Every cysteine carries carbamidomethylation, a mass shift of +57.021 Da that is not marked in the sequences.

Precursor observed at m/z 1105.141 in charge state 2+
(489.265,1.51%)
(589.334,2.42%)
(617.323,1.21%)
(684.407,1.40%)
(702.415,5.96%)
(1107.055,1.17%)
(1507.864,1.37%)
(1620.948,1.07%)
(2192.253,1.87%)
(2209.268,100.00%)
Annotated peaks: 617.323 y6, 1507.864 y14, 1620.948 y15 +L, 589.334 b5, 702.415 b6 +L, 684.407 b6-H2O, 2209.268 prec
Putative peptide: VLFTQLPVLHIFAINSTAPK
Chance of being right: 0.60
Other candidates: nothing close
Precursor neutral mass: 2208.267 Da

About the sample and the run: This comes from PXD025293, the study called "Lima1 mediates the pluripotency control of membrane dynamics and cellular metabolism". The biological source of the sample is Mus musculus. Recorded for this sample: treatment: proximity-dependent biotinylation of Lima1 interactors; extract: anti-biotin antibody enrichment of biotinylated peptides. Protein cleavage by trypsin. The data come from timsTOF Pro. The peak lists were processed by MaxQuant, which moves fragments of known charge to their 1+ m/z.